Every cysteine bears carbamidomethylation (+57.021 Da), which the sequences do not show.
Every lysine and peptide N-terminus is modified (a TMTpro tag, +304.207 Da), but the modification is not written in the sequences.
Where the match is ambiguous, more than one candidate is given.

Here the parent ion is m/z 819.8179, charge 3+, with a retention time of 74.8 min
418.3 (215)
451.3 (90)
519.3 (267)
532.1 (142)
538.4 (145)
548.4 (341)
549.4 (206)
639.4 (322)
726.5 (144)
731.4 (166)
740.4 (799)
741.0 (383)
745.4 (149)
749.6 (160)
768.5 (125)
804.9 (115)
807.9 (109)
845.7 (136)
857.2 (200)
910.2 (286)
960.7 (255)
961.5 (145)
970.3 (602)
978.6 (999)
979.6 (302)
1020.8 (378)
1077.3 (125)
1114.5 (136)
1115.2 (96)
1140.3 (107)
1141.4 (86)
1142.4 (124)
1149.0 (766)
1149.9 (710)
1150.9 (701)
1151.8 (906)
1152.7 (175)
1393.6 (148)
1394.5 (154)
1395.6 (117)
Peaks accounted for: 451.3: y(1) +K; 538.4: y(2) +S; 639.4: y(3) +T; 768.5: y(4) +E; 978.6: y(6) +PL; 749.6: y(8) 2+ +SK; 857.2: y(10) 2+ +SQ; 970.3: y(12) 2+ +PE; 1020.8: y(13) 2+ +T; 418.3: b(1) +L; 519.3: b(2) +T; 745.4: b(4) +PE; 740.4: b(8) 2+; 845.7: b(10) 2+ +PL; 910.2: b(11) 2+ +E; 731.4: b(8)-H2O 2+; 979.6: y(6) isotope
Rank 1: LTPESQSKPLETSK
Confidence: confident
Formula: C90[13C]21H188N20[15N]6O34; Calculated mass: 2456.4308 Da; Mass error: +0.4 ppm; Explained intensity: 46%; Protein: Synaptojanin-1 (Synj1, Q62910); Organism: Rattus norvegicus; Measured neutral mass: 2456.432 Da

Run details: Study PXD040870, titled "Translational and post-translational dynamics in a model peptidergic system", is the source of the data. The sample under study is from Rattus norvegicus. Proteins were subjected to digestion with trypsin. Instrument: Orbitrap Fusion Lumos; fragmentation: CID. Fragment masses are of low resolution, good to about 0.5 m/z.